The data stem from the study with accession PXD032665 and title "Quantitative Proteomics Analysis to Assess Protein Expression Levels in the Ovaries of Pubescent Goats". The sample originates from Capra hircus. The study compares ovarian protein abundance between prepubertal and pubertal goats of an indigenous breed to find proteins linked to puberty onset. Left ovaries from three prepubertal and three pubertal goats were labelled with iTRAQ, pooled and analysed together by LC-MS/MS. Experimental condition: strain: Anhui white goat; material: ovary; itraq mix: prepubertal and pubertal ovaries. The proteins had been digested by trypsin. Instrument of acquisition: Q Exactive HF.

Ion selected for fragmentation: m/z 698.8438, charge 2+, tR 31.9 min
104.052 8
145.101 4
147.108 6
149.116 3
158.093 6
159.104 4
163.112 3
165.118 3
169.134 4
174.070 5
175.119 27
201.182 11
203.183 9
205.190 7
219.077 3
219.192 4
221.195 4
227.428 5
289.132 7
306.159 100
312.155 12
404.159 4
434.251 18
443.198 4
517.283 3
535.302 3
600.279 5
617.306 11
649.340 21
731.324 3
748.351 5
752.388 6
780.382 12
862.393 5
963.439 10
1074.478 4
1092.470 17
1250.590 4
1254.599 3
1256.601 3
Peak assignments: 175.119 (y1 +R); 306.159 (y2 +M); 617.306 (y5 +PVD); 748.351 (y6 +M); 862.393 (y7 +N); 963.439 (y8 +T); 434.251 (b1 +[+304.2054]-E); 535.302 (b2 +T); 649.340 (b3 +N); 780.382 (b4 +M); 158.093 (y1-17); 289.132 (y2-17); 404.159 (y3-17); 600.279 (y5-17); 731.324 (y6-17); 517.283 (b2-18); 752.388 (a4); 312.155 (internal PVD); 443.198 (internal MPVD); 104.052 (immonium M)
Sequences that fit:
* [+304.2054]-ETNMPVDMR: firm
PTMs: an iTRAQ 8-plex tag on the N-terminus
Calculated monoisotopic mass: 1395.6793 Da
Mass error: -4.5 ppm
Intensity explained: 71%
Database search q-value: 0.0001